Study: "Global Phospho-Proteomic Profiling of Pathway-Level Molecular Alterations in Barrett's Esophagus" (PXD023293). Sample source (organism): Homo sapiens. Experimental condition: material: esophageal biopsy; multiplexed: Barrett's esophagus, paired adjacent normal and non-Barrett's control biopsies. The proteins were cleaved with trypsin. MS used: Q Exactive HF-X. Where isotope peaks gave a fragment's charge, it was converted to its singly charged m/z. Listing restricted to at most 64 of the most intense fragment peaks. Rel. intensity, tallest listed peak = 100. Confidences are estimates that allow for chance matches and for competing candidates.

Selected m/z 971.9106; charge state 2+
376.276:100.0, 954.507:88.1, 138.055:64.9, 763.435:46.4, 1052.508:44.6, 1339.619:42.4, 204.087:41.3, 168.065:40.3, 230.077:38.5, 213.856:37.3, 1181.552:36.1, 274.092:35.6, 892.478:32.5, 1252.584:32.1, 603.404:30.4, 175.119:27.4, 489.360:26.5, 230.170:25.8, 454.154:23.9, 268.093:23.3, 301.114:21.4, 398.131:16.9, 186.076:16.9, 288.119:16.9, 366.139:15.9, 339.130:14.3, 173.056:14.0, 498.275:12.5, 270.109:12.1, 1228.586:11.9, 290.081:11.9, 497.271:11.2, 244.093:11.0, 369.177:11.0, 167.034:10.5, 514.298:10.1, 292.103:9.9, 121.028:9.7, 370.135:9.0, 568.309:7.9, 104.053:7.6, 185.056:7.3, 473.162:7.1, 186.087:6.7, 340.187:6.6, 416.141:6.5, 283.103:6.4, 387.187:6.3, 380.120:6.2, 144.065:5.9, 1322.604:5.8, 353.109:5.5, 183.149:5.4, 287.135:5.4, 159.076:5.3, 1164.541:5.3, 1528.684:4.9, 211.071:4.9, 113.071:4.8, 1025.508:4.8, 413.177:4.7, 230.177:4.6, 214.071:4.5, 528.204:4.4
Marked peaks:
104.053: immonium M
159.076: int SA
173.056: b2
186.087: int GGA
230.077: b3
230.170: whole tag
244.093: int GAD
270.109: int SAE-H2O
283.103: b4-H2O
288.119: int SAE
290.081: int EC[Carbamidomethyl]
301.114: b4
376.276: y1
398.131: b5-H2O
416.141: b5
473.162: b6
489.360: y2
603.404: y3
763.435: y4
892.478: y5
1052.508: y6
1181.552: y7
1252.584: y8
1322.604: y9-NH3
1339.619: y9
Candidate: DGGADGMSAEC[Carbamidomethyl]EC[Carbamidomethyl]NIK[TMT6plex]
Assignment confidence: 99%
Elemental formula: C72[13C]4H124N21[15N]O31S3
Calculated mass: 1941.8070 Da
Intensity explained: 49%
Cleavages seen: 14 of 15
Source protein: Desmoglein-1 (DSG1, Q02413)
Position in protein: 243-258
Protein's organism: Homo sapiens